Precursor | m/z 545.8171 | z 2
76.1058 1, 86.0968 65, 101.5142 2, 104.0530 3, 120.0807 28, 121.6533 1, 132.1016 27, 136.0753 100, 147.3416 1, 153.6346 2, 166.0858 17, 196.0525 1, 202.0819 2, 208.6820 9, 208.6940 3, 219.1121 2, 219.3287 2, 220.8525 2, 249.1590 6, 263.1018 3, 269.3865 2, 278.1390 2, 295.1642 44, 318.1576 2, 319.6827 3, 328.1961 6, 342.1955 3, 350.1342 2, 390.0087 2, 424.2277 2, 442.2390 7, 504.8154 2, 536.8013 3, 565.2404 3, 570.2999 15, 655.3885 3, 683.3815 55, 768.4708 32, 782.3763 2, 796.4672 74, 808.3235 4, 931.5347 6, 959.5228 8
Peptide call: GRLDQLIYI
Reliability: 99%
Modified residues: none; Formula: C50H83N13O14; Theoretical neutral mass: 1089.6182 Da; Intensity explained: 79%; Bond coverage: 5 of 8; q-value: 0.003; Organism: Homo sapiens
Ions assigned:
76.1058 1 = ?, 86.0968 65 = immonium L/I, 101.5142 2 = ?, 104.0530 3 = ?, 120.0807 28 = ?, 121.6533 1 = ?, 132.1016 27 = y1, 136.0753 100 = immonium Y, 147.3416 1 = ?, 153.6346 2 = ?, 166.0858 17 = ?, 196.0525 1 = ?, 202.0819 2 = ?, 208.6820 9 = ?, 208.6940 3 = ?, 219.1121 2 = ?, 219.3287 2 = ?, 220.8525 2 = ?, 249.1590 6 = ?, 263.1018 3 = ?, 269.3865 2 = ?, 278.1390 2 = ?, 295.1642 44 = y2, 318.1576 2 = ?, 319.6827 3 = ?, 328.1961 6 = ?, 342.1955 3 = b6^2, 350.1342 2 = ?, 390.0087 2 = ?, 424.2277 2 = b4-18, 442.2390 7 = b4, 504.8154 2 = ?, 536.8013 3 = ?, 565.2404 3 = ?, 570.2999 15 = b5, 655.3885 3 = a6, 683.3815 55 = b6, 768.4708 32 = a7, 782.3763 2 = ?, 796.4672 74 = b7, 808.3235 4 = ?, 931.5347 6 = a8, 959.5228 8 = b8

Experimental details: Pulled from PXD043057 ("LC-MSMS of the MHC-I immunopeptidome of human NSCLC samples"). The sample originates from Homo sapiens. Recorded for this sample: material: lung tumor tissue; clinical group: non-small cell lung carcinoma; extract: MHC class I immunoprecipitation (W6/32), eluted peptides. The analysis was done without digesting the sample with a protease. The experiment used orbitrap as its mass spectrometer.